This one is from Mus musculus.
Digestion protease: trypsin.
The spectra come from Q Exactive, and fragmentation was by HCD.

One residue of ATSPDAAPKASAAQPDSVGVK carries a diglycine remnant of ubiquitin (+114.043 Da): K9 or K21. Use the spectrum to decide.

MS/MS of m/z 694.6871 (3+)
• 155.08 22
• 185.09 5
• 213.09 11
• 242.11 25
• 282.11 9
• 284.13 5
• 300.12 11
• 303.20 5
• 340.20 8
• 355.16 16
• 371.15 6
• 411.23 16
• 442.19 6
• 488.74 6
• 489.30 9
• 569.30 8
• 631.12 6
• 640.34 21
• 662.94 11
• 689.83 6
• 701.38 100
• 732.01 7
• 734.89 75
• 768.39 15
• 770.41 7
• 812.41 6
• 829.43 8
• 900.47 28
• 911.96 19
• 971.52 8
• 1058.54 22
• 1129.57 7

The answer is K9, corresponding to ATSPDAAPK[GG]ASAAQPDSVGVK. K9, not K21, is consistent with y7 at 701.38, y9 at 900.47 and y11 at 1058.54.

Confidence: confident, 99%
Fragment matches: 303.20 = y3, 489.30 = y5, 701.38 = y7, 829.43 = y8, 900.47 = y9, 971.52 = y10, 1058.54 = y11, 1129.57 = y12, 734.89 = y14^2, 770.41 = y15^2, 911.96 = y18^2, 812.41 = y8-NH3, 155.08 = b2-H2O, 242.11 = b3-H2O, 185.09 = int SP, 213.09 = int PD, 282.11 = int SPD-H2O, 284.13 = int PDA, 300.12 = int SPD, 340.20 = int PK[GG], 371.15 = int SPDA, 411.23 = int APK[GG], 569.30 = int PK[GG]ASA, 640.34 = int PK[GG]ASAA